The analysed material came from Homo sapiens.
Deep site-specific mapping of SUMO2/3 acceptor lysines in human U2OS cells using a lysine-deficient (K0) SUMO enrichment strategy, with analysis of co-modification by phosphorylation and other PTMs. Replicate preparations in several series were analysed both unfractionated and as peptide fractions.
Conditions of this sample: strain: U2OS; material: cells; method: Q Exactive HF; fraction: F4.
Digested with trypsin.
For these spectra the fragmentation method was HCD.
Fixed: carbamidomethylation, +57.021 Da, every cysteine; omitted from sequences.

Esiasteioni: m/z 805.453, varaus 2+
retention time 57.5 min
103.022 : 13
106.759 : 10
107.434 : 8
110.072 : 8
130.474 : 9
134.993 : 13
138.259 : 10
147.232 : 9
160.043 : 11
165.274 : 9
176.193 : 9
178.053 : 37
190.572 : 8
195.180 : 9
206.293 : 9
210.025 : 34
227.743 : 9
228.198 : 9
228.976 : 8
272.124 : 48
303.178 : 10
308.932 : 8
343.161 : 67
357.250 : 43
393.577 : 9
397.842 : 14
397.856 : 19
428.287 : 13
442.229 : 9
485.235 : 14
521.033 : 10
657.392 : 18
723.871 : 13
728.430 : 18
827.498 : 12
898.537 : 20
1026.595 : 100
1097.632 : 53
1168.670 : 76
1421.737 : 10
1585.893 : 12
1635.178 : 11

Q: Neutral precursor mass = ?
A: In daltons, 1608.891, from (m/z − 1.00728) × 2.

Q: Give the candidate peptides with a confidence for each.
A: DGVAVAAGAAVAAGTAPLK 0.99

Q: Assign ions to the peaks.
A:
272.124 → b3
343.161 → b4
357.250 → y3
428.287 → y4
442.229 → b5
657.392 → y7
728.430 → y8
827.498 → y9
898.537 → y10
1026.595 → y12
1097.632 → y13
1168.670 → y14